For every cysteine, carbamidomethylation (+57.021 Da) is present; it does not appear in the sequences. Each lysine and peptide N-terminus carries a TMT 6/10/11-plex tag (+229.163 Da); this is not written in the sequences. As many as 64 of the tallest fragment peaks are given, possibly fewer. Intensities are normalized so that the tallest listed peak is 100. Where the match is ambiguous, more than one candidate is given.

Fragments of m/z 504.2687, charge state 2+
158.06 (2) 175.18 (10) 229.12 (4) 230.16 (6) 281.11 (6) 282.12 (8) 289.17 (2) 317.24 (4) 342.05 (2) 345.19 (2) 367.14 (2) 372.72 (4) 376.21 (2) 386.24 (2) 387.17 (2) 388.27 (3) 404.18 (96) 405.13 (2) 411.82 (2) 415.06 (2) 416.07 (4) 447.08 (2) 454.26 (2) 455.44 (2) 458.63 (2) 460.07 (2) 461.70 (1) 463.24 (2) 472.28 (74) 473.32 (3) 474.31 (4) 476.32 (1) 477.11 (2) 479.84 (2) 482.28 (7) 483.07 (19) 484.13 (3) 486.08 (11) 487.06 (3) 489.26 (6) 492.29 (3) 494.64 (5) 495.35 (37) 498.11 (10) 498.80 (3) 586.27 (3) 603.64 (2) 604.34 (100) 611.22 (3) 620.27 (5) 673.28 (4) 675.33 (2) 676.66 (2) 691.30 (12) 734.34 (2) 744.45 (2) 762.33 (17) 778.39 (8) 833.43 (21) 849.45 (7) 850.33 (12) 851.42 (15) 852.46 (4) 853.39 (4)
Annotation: 175.18 [y1], 404.18 [y4], 620.27 [y6], 388.27 [b2], 489.26 [b3], 604.34 [b4], 762.33 [b6], 833.43 [b7], 229.12 [y2-NH3], 387.17 [y4-NH3], 586.27 [b4-H2O], 691.30 [y7 or b5], 495.35 [precursor-H2O 2+], 405.13 [y4 13C]
Proposed peptide: SATDSAAR [0.99]
Modifications: only the fixed ones; Bond coverage: 5 of 7; Source protein: NADH dehydrogenase [ubiquinone] iron-sulfur protein 8, mitochondrial (Ndufs8, A0A8I6AL00); Precursor neutral mass: 1006.523 Da; Residues the ladder does not order: S1-A2, S5-A6

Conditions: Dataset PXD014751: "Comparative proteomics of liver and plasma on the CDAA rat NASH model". In terms of species, the sample is from Rattus norvegicus. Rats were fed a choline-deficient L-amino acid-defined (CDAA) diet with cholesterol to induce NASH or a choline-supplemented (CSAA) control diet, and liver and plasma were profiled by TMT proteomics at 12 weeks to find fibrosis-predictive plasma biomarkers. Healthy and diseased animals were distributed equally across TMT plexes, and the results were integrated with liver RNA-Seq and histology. Experimental condition: strain: Han Wistar (RjHan:WI); time: 12 weeks on diet; diet: CDAA and CSAA animals mixed in one TMT plex. Cleavage enzyme: trypsin. Recorded with CID fragmentation (instrument: Orbitrap Fusion Lumos). Fragments were measured at unit resolution, so match them within 0.5 m/z.